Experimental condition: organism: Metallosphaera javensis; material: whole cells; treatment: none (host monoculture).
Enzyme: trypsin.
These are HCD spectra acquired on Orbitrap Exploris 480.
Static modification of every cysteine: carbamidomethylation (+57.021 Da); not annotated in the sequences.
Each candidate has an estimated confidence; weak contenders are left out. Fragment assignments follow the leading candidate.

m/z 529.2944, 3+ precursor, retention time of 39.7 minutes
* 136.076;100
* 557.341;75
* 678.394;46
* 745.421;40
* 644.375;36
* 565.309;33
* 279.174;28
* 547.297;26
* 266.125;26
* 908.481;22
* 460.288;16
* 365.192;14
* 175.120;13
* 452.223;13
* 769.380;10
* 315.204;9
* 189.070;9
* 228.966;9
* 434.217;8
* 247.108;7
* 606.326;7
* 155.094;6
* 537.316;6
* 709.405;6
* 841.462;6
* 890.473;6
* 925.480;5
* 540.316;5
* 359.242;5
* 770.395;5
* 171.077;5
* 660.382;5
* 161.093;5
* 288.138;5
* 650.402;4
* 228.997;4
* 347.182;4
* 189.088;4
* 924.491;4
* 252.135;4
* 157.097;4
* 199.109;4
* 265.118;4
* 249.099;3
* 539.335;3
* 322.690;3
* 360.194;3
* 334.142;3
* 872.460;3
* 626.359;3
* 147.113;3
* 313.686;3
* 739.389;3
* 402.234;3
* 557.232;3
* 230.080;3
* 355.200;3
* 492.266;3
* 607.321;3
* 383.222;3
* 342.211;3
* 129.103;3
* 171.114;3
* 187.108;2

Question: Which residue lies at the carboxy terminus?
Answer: Arginine [R].

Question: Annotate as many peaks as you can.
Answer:
m/z 175.120: y1
m/z 359.242: y3
m/z 460.288: y4
m/z 557.341: y5
m/z 279.174: y5++
m/z 644.375: y6
m/z 322.690: y6++
m/z 745.421: y7
m/z 908.481: y8
m/z 266.125: b2
m/z 365.192: b3
m/z 452.223: b4
m/z 565.309: b5
m/z 678.394: b6
m/z 841.462: b7
m/z 342.211: y3-NH3
m/z 539.335: y5-H2O
m/z 540.316: y5-NH3
m/z 626.359: y6-H2O
m/z 313.686: y6-H2O++
m/z 890.473: y8-H2O
m/z 249.099: b2-NH3
m/z 347.182: b3-H2O
m/z 434.217: b4-H2O
m/z 547.297: b5-H2O
m/z 660.382: b6-H2O
m/z 924.491: b8-H2O
m/z 925.480: b8-NH3
m/z 537.316: a5
m/z 650.402: a6
m/z 161.093: int. TS-CO
m/z 171.077: int. TS-H2O
m/z 171.114: int. PT-CO
m/z 187.108: int. VS
m/z 189.088: int. TS
m/z 199.109: int. PT
m/z 247.108: int. YT-H2O
m/z 265.118: int. YT
m/z 136.076: immonium Y

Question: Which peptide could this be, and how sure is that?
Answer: HQVSILYTSPTAIR (0.99)
Probably mixed in: MGVYGFSPAK/2 at m/z 528.76, with y1 147.113, b2 189.070, b3 288.138, y3 315.204, y4 402.234, y6 606.326